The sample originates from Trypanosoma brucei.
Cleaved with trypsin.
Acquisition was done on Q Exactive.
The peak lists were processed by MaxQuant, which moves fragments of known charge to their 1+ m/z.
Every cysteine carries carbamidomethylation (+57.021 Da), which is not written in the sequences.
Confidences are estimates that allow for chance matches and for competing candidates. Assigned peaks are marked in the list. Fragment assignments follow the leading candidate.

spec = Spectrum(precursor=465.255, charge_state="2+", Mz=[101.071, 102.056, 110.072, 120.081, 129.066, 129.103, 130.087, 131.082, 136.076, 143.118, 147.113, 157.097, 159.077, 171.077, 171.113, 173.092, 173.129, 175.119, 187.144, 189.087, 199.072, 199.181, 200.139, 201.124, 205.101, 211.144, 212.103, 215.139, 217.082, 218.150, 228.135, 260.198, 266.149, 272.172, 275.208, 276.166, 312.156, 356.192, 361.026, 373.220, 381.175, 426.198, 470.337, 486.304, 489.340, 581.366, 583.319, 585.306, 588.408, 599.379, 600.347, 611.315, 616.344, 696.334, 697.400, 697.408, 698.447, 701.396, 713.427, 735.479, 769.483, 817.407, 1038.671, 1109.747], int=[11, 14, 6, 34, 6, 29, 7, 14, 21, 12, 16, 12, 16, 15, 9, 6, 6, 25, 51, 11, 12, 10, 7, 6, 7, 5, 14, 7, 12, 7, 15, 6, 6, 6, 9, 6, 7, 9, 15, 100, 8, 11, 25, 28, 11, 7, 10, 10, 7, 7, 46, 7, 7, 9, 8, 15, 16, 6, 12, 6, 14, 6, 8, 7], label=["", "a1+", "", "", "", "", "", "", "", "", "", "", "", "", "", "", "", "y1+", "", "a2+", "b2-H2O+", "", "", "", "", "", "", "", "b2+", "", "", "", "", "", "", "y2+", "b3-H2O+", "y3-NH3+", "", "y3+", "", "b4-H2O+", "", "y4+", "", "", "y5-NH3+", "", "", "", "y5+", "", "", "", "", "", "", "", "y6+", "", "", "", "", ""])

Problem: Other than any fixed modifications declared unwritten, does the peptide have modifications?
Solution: No, none to report.

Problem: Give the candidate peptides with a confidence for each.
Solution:
  ESLNIPTR, confident

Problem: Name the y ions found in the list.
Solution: y1, y2, y3, y4, y5 and y6.

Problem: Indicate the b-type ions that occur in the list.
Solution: b2.

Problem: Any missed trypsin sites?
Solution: Missed sites: 0.

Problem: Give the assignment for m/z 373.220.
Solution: m/z 373.220 represents y3+, namely the last 3 residues (PTR), charge 1+.